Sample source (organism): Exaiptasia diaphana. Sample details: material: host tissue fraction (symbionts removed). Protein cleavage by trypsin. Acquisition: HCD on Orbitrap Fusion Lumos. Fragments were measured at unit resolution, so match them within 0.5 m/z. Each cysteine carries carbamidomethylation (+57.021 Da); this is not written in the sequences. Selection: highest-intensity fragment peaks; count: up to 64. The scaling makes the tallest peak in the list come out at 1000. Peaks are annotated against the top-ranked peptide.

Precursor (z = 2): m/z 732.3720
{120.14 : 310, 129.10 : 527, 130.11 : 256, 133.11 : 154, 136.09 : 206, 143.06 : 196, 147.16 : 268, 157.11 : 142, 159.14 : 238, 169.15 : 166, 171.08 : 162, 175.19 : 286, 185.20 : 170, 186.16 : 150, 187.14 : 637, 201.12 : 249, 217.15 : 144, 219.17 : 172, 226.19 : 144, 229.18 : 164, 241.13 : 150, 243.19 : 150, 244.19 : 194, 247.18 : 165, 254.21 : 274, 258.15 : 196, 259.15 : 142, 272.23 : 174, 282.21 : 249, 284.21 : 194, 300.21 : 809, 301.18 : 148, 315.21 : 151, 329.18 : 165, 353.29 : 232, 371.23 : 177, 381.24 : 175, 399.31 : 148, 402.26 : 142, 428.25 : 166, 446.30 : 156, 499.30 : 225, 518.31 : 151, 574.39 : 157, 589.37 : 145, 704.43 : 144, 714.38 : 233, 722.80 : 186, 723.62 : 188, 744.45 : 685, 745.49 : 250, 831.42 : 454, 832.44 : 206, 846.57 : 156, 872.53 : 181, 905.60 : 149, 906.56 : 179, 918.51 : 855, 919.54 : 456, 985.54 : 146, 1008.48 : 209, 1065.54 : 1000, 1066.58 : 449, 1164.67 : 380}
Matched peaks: 147.16 y1 | 446.30 y4 | 744.45 y7 | 831.42 y8 | 918.51 y9 | 1065.54 y10 | 1164.67 y11 | 187.14 b2 | 300.21 b3 | 399.31 b4 | 129.10 y1-H2O | 229.18 y2-NH3 | 169.15 b2-H2O | 282.21 b3-H2O | 381.24 b4-H2O | 159.14 a2 | 272.23 a3 | 371.23 a4 | 518.31 a5 | 723.62 p-H2O^2 | 120.14 imm F | 745.49 y7 iso1 | 832.44 y8 iso1 | 919.54 y9 iso1 | 1066.58 y10 iso1
Best match: EGIVFSSPSNEAVK (0.99)
Theoretical neutral mass: 1462.7304 Da
Precursor error: -0.6 ppm
Share of listed intensity explained: 57%
Bonds covered: 8 of 13
Species: Exaiptasia diaphana
Measured neutral mass: 1462.729 Da
Residues whose order the peaks leave open: E1-G2, P8-N10, E11-V13